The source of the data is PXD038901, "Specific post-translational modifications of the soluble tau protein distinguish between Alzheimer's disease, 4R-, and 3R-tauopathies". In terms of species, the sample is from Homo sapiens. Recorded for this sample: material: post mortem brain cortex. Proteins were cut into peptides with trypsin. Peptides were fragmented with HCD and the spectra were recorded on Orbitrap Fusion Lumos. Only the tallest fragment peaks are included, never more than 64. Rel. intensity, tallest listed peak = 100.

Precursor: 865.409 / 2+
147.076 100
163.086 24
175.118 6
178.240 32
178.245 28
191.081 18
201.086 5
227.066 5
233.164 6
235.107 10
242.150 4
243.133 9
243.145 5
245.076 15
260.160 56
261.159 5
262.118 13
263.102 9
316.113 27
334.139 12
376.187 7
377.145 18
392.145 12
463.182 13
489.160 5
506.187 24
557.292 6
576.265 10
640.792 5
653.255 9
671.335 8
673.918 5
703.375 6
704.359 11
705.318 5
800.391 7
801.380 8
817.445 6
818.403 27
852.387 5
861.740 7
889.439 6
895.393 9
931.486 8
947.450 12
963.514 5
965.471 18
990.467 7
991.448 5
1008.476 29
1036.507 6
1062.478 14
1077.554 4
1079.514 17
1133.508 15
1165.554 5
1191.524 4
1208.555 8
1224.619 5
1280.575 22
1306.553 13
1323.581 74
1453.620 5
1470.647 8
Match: [Carbamyl]-FADEFNKLAEDFLQ
ID confidence: 80%
Assigned peaks: 147.08: y1+ +Q, 260.16: y2+ +L, 963.51: y8+, 1077.55: y9+ +N, 1224.62: y10+ +F, 191.08: b1+ +[Carbamyl]-F, 262.12: b2+ +A, 377.15: b3+ +D, 506.19: b4+ +E, 653.26: b5+ +F, 895.39: b7+ +NK, 1008.48: b8+ +L, 1079.51: b9+ +A, 1208.56: b10+ +E, 1323.58: b11+ +D, 1470.65: b12+ +F, 242.15: y2-H2O+, 243.13: y2-NH3+, 990.47: b8-H2O+, 991.45: b8-NH3+, 1062.48: b9-NH3+, 1191.52: b10-NH3+, 1306.55: b11-NH3+, 1453.62: b12-NH3+, 163.09: a1+, 201.09: internal AE, 227.07: internal DE-H2O, 233.16: internal FL-CO, 235.11: internal DF-CO, 243.15: internal NK, 245.08: internal DE, 261.16: internal FL, 263.10: internal DF, 316.11: internal ADE, 376.19: internal DFL, 392.15: internal DEF, 463.18: internal ADEF